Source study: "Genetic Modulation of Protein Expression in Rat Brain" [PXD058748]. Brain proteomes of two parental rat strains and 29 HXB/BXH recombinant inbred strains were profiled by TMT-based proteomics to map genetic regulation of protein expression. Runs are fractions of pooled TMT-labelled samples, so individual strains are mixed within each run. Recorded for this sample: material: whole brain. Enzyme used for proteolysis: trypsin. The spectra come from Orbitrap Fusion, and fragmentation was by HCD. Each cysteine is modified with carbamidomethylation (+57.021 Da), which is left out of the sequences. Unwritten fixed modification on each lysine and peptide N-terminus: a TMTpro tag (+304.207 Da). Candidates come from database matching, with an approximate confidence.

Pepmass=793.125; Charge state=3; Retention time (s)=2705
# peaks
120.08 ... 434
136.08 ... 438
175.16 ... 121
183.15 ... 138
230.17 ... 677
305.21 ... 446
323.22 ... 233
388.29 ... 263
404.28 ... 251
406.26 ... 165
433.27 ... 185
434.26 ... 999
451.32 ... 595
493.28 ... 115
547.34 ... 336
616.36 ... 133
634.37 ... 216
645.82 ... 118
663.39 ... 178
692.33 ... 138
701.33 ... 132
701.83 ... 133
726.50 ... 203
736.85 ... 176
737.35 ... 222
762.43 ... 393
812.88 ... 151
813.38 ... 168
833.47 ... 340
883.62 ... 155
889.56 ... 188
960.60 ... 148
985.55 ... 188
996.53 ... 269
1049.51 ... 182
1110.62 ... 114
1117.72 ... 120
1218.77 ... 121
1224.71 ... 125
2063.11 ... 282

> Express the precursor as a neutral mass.
Take the m/z, subtract 1.00728, multiply what remains by 3, and you get 2376.353 Da.

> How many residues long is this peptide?
Residue count: 12.

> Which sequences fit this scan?
EISQAYYTAYKK
Estimated confidence: very strong

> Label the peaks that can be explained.
451.32 (y1) | 883.62 (y2) | 1117.72 (y4) | 1218.77 (y5) | 434.26 (b1) | 547.34 (b2) | 634.37 (b3) | 762.43 (b4) | 833.47 (b5) | 996.53 (b6) | 616.36 (b3-H2O) | 406.26 (a1) | 136.08 (imm(Y)) | 305.21 (whole tag)

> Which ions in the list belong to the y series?
y1, y2, y4 and y5.

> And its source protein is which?
Annexin A3 (Anxa3, P14669), residues 128 to 139.

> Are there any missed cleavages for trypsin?
Cleavage did not occur after K11; the total is 1.

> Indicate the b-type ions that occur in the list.
b1, b2, b3, b4, b5 and b6.